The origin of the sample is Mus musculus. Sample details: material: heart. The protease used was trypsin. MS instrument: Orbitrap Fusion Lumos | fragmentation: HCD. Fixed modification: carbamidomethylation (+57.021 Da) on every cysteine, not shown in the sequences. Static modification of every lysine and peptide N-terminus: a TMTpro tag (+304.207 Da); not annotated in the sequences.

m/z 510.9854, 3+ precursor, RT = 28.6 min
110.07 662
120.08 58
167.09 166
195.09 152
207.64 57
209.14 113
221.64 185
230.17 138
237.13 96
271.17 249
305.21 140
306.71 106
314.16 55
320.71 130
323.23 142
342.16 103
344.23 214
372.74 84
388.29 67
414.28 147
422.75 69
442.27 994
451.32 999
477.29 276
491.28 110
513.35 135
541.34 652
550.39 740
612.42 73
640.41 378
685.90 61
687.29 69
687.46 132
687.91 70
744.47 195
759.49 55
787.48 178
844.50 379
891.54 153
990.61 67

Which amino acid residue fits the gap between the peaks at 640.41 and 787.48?
Observed 147.07, residue mass 147.07, matched to phenylalanine (F).

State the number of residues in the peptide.
Residues: 8.

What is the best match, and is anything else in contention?
1. HVVFGHVK (confident)

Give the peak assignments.
ion	m/z
Imm-H	110.07
Imm-F	120.08
internal GH-CO	167.09
internal GH	195.09
internal HV-CO	209.14
b1++	221.64
internal HV	237.13
b2++	271.17
tag ion	305.21
b3++	320.71
internal FGH	342.16
y3++	344.23
y4++	372.74
a1	414.28
b5++	422.75
b1	442.27
y1	451.32
b6++	491.28
a2	513.35
b2	541.34
y2	550.39
a3	612.42
b3	640.41
y4	744.47
a4	759.49
b4	787.48
b5	844.50
y5	891.54
y6	990.61

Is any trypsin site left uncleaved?
Zero missed sites.

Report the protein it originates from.
Peptidyl-prolyl cis-trans isomerase F, mitochondrial (Ppif, Q99KR7), residues 167 to 174.